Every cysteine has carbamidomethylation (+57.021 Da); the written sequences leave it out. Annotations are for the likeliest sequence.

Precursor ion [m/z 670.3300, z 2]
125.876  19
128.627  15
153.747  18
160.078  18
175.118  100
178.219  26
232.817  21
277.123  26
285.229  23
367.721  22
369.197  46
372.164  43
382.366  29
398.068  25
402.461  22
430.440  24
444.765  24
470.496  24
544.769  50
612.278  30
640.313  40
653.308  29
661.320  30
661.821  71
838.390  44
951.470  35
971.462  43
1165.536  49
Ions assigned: 175.118 = y1 | 369.197 = y3 | 612.278 = y5 | 372.164 = b3 | 971.462 = b8 | 1165.536 = b10 | 838.390 = y7-NH3 | 951.470 = y8-NH3 | 544.769 = y9-NH3++ | 661.320 = precursor-H2O++ | 661.821 = precursor-NH3++
Top candidate: AYHLSRNEGHR [90%]
Modified residues: none | Elemental formula: C56H86N22O17 | Calculated mass: 1338.6541 Da | Share of listed intensity explained: 57% | Backbone bonds with an ion: 4 of 10 | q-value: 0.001 | From protein: Glycine dehydrogenase (decarboxylating) (gcvP, A5FMT0)

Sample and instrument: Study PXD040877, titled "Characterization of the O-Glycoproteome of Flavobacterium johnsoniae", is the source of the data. The sample originates from Flavobacterium johnsoniae UW101. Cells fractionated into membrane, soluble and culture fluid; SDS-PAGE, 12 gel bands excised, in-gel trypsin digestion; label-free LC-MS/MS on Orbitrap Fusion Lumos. Sample details: strain: UW101; material: soluble fraction; extract: SDS-PAGE gel bands, trypsin digest. The peptides result from digestion with trypsin. Analysis was carried out on Orbitrap Fusion Lumos.